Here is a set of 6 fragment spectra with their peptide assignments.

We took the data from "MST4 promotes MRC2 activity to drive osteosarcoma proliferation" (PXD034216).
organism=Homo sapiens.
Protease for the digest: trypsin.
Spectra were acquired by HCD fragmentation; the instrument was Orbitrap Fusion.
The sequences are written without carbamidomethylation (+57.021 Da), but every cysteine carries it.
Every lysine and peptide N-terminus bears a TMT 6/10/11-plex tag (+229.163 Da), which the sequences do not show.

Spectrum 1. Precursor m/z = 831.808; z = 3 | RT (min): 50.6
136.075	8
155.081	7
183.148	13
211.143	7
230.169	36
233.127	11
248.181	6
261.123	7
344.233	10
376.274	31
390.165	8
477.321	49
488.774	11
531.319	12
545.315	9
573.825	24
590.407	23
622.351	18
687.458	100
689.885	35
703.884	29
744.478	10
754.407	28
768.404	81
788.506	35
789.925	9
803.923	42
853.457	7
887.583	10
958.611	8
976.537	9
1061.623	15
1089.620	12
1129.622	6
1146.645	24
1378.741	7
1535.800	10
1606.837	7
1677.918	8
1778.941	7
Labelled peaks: 376.274 [y1 +K] | 477.321 [y2 +T] | 590.407 [y3 +L] | 687.458 [y4 +P] | 344.233 [y4++] | 788.506 [y5 +T] | 958.611 [y7 +AV] | 976.537 [b6] | 488.774 [b6++] | 1089.620 [b7 +L] | 545.315 [b7++] | 1146.645 [b8 +G] | 573.825 [b8++] | 622.351 [b9++ +P] | 703.884 [b10++ +Y] | 1535.800 [b11 +E] | 768.404 [b11++] | 1606.837 [b12 +A] | 803.923 [b12++] | 853.457 [b13++ +V] | 1129.622 [b8-NH3] | 1061.623 [a7] | 155.081 [GP internal] | 183.148 [PL-CO internal] | 211.143 [PL internal] | 233.127 [PY-CO internal] | 261.123 [PY internal] | 390.165 [PYE internal] | 136.075 [Imm-Y] | 230.169 [whole tag]
Interpretation: LREQYGLGPYEAVTPLTK
Match confidence: 99%
Close rivals: -

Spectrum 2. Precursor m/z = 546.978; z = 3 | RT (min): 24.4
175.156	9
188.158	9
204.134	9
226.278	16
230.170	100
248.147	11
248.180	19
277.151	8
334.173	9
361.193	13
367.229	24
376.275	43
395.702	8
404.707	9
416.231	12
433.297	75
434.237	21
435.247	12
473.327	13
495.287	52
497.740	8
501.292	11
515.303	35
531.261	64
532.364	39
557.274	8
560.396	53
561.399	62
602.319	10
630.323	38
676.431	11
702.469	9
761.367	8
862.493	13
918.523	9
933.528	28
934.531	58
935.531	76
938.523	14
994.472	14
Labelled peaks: 376.275 [y1 +K] | 433.297 [y2 +G] | 532.364 [y3 +V] | 702.469 [y5 +GL] | 367.229 [b1 +H] | 495.287 [b2 +Q] | 248.147 [b2++] | 361.193 [b4++ +PE] | 404.707 [b5++ +S] | 994.472 [b7 +EG] | 497.740 [b7++] | 395.702 [b5-H2O++] | 230.170 [whole tag]
Interpretation: HQPESEGLVGK
Match confidence: 99%
Close rivals: -

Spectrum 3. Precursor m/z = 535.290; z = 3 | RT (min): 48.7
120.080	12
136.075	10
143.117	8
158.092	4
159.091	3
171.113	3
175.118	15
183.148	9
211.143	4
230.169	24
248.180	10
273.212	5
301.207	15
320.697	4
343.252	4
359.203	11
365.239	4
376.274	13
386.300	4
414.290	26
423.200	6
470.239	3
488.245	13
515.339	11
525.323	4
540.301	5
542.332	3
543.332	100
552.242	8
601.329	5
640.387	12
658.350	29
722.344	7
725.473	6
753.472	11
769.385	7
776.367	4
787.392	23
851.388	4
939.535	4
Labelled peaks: 175.118 [y1 +R] | 423.200 [y3 +TM(+15.99)] | 552.242 [y4 +E] | 722.344 [y6 +GL] | 851.388 [y7 +E] | 301.207 [b1 +A] | 414.290 [b2 +L] | 543.332 [b3 +E] | 640.387 [b4 +P] | 753.472 [b5 +L] | 939.535 [b7 +EG] | 158.092 [y1-NH3] | 359.203 [y3-CH4SO] | 488.245 [y4-CH4SO] | 601.329 [y5-CH4SO] | 658.350 [y6-CH4SO] | 787.392 [y7-CH4SO] | 525.323 [b3-H2O] | 273.212 [a1] | 386.300 [a2] | 515.339 [a3] | 725.473 [a5] | 143.117 [GL-CO internal] | 171.113 [GL internal] | 183.148 [PL-CO internal] | 211.143 [PL internal] | 230.169 [whole tag]
Interpretation: ALEPLEGLETM(+15.99)R
Match confidence: 99%
Close rivals: -

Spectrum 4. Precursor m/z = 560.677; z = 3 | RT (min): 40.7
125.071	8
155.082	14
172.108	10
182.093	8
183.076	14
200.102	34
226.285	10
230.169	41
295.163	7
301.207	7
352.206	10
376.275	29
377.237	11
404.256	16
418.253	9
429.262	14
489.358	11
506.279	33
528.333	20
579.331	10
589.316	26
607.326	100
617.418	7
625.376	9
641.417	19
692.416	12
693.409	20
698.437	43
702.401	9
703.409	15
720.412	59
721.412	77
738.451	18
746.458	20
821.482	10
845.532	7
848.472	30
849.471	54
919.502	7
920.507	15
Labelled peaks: 376.275 [y1 +K] | 489.358 [y2 +L] | 617.418 [y3 +Q] | 746.458 [y4 +E] | 845.532 [y5 +V] | 301.207 [b1 +A] | 429.262 [b2 +Q] | 528.333 [b3 +V] | 641.417 [b4 +L] | 698.437 [b5 +G] | 418.253 [b6++ +H] | 230.169 [whole tag]
Interpretation: AQVLGHVEQLK
Match confidence: 99%
Close rivals: -

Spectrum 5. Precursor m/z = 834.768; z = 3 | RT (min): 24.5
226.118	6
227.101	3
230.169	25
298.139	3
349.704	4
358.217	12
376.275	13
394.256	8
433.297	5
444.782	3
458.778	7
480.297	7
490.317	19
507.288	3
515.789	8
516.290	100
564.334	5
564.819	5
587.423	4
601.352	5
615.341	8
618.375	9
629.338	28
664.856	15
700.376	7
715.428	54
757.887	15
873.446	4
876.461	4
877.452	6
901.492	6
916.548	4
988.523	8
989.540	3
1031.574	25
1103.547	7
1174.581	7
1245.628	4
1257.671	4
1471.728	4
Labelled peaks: 376.275 [y1 +K] | 490.317 [y2 +N] | 618.375 [y3 +Q] | 715.428 [y4 +P] | 358.217 [y4++] | 901.492 [y6 +GE] | 988.523 [y7 +S] | 1103.547 [y8 +D] | 1174.581 [y9 +A] | 1245.628 [y10 +A] | 1471.728 [y12 +PE] | 587.423 [b1 +K] | 394.256 [b3++ +AE] | 916.548 [b4 +E] | 458.778 [b4++] | 1031.574 [b5 +D] | 516.290 [b5++] | 564.819 [b6++ +P] | 1257.671 [b7 +E] | 629.338 [b7++] | 664.856 [b8++ +A] | 700.376 [b9++ +A] | 757.887 [b10++ +D] | 601.352 [y3-NH3] | 349.704 [y4-NH3++] | 507.288 [b5-H2O++] | 226.118 [PQ internal] | 227.101 [PE internal] | 298.139 [PEA internal] | 230.169 [whole tag]
Interpretation: KAEEDPEAADSGEPQNK
Match confidence: 99%
Close rivals: -

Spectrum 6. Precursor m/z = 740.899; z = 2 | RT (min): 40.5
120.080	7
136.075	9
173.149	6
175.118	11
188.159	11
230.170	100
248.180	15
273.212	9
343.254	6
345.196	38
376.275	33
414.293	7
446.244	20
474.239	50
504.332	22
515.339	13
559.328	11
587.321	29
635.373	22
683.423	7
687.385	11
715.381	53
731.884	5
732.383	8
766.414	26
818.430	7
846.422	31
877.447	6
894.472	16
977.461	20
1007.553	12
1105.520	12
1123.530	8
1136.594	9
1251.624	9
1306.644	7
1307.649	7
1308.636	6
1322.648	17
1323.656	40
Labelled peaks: 376.275 [y1 +K] | 504.332 [y2 +Q] | 635.373 [y3 +M] | 766.414 [y4 +M] | 894.472 [y5 +Q] | 1007.553 [y6 +L] | 1136.594 [y7 +E] | 345.196 [b1 +D] | 474.239 [b2 +E] | 587.321 [b3 +L] | 715.381 [b4 +Q] | 846.422 [b5 +M] | 977.461 [b6 +M] | 1105.520 [b7 +Q] | 877.447 [y5-NH3] | 446.244 [a2] | 559.328 [a3] | 687.385 [a4] | 818.430 [a5] | 732.383 [prec-NH3++] | 230.170 [whole tag]
Interpretation: DELQMMQK
Match confidence: 99%
Close rivals: -